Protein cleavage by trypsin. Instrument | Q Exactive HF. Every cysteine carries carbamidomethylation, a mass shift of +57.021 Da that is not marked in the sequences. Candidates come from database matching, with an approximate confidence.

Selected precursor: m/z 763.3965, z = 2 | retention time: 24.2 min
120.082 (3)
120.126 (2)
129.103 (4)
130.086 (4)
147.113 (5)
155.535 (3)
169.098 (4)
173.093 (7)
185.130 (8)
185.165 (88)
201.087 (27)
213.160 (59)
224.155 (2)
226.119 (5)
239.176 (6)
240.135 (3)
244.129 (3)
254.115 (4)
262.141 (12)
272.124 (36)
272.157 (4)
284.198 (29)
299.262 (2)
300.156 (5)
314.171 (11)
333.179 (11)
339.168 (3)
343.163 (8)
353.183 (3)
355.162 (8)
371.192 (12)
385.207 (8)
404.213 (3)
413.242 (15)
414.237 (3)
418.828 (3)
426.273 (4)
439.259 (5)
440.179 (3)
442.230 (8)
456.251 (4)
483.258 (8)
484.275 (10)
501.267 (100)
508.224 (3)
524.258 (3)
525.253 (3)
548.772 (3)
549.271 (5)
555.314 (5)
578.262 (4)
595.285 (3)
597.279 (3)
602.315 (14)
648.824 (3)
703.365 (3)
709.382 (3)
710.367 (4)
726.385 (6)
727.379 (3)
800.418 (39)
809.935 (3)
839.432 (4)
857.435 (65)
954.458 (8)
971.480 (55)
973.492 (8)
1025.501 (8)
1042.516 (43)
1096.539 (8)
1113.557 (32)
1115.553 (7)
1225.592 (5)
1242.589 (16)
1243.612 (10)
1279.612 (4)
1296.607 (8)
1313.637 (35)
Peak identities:
129.103: y1-18
130.086: y1-17
147.113: y1
169.098: PA internal
173.093: AE-28 internal
185.130: IA internal
185.165: a2
201.087: AE internal
213.160: b2
240.135: PAA internal
244.129: y2-18
254.115: AEA-18 internal
262.141: y2
272.124: AEA internal
284.198: b3
300.156: PTT internal
314.171: IAE internal
333.179: y3
343.163: AEAA internal
355.162: PAAD internal
371.192: TTPA internal
385.207: IAEA internal
404.213: y4
413.242: b4
483.258: y5-18
484.275: b5
501.267: y5
548.772: y12-17^2+
555.314: b6
602.315: y6
703.365: y7
726.385: b8
800.418: y8
839.432: y9-18
857.435: y9
954.458: y10-17
971.480: y10
1025.501: y11-17
1042.516: y11
1096.539: y12-17
1113.557: y12
1242.589: y13
1296.607: y14-17
1313.637: y14
Best match: VIAEAANGPTTPAADK - 99%
Calculated mass: 1524.7784 Da
Intensity explained: 86%
Cleavages seen: 14 of 15
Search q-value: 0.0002